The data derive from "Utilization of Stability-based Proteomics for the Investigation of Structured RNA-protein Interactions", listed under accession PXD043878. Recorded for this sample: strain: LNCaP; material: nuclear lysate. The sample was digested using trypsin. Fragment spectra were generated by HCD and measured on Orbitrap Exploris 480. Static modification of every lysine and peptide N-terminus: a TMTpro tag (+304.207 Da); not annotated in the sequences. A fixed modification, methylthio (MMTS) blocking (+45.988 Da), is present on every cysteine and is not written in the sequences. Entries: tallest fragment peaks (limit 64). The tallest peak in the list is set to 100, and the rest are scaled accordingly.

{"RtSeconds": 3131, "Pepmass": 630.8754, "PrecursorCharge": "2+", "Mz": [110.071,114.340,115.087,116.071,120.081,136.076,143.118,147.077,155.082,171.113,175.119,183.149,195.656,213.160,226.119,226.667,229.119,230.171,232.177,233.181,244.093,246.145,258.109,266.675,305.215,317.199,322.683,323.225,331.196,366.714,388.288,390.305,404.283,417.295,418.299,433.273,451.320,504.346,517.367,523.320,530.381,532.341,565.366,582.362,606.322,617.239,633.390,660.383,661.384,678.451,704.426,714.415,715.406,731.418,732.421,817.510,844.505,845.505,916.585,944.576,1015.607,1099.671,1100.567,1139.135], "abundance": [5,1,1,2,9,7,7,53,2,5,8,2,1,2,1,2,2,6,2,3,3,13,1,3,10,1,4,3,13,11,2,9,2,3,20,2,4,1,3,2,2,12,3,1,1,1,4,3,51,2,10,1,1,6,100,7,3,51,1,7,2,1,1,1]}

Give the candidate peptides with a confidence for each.
INEAIVAVQ
Confidence in the match: 0.99

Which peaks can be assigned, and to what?
143.118 [int VA-28]; 147.077 [y1]; 171.113 [int VA]; 213.160 [int IV]; 229.119 [y2-17]; 244.093 [int NE]; 246.145 [y2]; 305.215 [cleaved tag]; 390.305 [a1]; 418.299 [b1]; 504.346 [a2]; 532.341 [b2]; 633.390 [a3]; 661.384 [b3]; 704.426 [a4]; 714.415 [b4-18]; 732.421 [b4]; 817.510 [a5]; 845.505 [b5]; 916.585 [a6]; 944.576 [b6]; 1015.607 [b7]

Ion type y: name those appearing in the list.
y1 and y2.

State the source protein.
RNA transcription, translation and transport factor protein (RTRAF, Q9Y224), residues 219 to 227.

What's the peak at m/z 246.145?
The peak at m/z 246.145 is assigned to y2, which represents the last 2 residues (VQ), charge 1+.

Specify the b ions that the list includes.
b1, b2, b3, b4, b5, b6 and b7.